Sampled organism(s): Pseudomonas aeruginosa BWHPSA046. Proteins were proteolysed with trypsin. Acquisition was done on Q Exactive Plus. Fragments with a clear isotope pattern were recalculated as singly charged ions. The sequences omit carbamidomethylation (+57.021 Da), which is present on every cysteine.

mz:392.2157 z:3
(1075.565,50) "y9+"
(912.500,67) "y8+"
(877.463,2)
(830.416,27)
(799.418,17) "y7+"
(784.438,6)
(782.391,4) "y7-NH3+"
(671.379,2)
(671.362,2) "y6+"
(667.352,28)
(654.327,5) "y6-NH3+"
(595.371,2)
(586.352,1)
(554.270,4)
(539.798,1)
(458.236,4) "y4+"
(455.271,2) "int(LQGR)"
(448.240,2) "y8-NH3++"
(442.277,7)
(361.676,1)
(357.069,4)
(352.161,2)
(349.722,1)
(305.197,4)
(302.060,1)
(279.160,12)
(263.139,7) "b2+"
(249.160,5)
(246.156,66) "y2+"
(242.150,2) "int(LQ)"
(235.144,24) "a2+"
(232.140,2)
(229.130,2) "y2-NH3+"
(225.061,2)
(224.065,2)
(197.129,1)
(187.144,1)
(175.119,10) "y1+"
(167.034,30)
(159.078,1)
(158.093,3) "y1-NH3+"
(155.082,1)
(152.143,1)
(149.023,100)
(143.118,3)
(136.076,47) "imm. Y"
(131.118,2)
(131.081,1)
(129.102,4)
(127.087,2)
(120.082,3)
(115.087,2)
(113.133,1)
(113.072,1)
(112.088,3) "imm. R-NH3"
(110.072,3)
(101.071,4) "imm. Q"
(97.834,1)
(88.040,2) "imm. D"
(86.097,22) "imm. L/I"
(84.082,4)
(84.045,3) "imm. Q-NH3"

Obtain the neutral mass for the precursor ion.
A neutral mass of 1173.625 Da follows from (m/z − 1.00728) × 3.

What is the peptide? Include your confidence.
VYLQGRPDAR - 99%